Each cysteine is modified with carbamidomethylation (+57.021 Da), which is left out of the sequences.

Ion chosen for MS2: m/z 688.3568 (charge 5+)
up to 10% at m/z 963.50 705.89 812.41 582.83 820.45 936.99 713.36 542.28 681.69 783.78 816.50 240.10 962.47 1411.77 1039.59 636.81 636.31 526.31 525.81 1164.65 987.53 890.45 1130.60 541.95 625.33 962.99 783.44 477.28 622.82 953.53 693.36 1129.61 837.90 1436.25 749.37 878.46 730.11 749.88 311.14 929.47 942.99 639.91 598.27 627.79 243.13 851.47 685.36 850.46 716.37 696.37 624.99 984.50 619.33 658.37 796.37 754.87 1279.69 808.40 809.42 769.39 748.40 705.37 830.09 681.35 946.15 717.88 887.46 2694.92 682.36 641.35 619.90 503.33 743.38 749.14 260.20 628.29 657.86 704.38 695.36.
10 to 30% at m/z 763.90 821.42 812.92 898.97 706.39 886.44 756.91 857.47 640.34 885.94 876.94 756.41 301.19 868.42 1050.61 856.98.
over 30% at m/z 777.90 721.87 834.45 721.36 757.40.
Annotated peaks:
- internal EL, 243.13
- y2, 260.20
- y8++, 477.28
- y4, 503.33
- y9++, 525.81
- y9++ isotope, 526.31
- y10++, 582.83
- b10-NH3++, 627.79
- b10++, 636.31
- b10++ isotope, 636.81
- y11++, 640.34
- y18+++, 685.36
- y12-NH3++, 713.36
- b12++, 721.36
- y12++, 721.87
- y13-H2O++, 748.40
- y13++, 757.40
- b13-NH3++, 769.39
- b13++, 777.90
- y14-H2O++, 812.41
- y14-NH3++, 812.92
- y7, 816.50
- y14++, 821.42
- b14++, 834.45
- y15-H2O++, 876.94
- y15++, 885.94
- y15++ isotope, 886.44
- b15-NH3++, 890.45
- b15++, 898.97
- b16++, 962.99
- y9, 1050.61
- y10, 1164.65
- y11, 1279.69
Putative peptide: [+43.0058]-SRLNQSQREELGLIEQAYDNPHEALSRIK
Match probability: 99%
Modified residues: carbamylation on the N-terminus
Formula: C145H237N47O50
Monoisotopic mass: 3436.7447 Da
Precursor mass error: +0.8 ppm
Cleavages seen: 15 of 28
Protein match: Pre-mRNA-processing-splicing factor 8 (PRPF8, Q6P2Q9)
Neutral mass: 3436.748 Da
Residues the ladder does not order: S1-E10, E23-L25, S26-R27, I28-K29

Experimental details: The origin of the sample is Homo sapiens. Sample details: strain: U2OS; treatment: hydroxyurea; time: 2 h; extract: His10-SUMO-2 conjugate purification (denaturing). Enzyme: trypsin. Note that fragmentation was by HCD.